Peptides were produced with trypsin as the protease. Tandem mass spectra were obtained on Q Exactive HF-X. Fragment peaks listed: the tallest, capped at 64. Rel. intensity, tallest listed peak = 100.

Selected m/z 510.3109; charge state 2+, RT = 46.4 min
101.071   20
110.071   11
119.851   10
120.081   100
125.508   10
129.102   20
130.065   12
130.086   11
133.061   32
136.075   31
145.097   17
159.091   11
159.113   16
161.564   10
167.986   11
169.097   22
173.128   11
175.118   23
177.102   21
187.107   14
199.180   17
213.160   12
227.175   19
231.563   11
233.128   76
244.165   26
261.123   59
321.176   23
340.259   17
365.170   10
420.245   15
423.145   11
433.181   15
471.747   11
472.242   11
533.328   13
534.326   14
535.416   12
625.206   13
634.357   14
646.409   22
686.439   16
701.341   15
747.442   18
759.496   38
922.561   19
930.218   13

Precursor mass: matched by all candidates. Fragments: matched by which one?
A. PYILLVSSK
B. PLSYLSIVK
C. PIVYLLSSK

A, sequence PYILLVSSK.

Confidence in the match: 0.99
Fragment annotation: 233.128: a2, 261.123: b2, 759.496: y7, 136.075: immonium Y, 321.176: y3, 646.409: y6, 129.102: y1-18, 922.561: y8, 340.259: int(ILL), 420.245: y4, 533.328: y5, 130.086: y1-17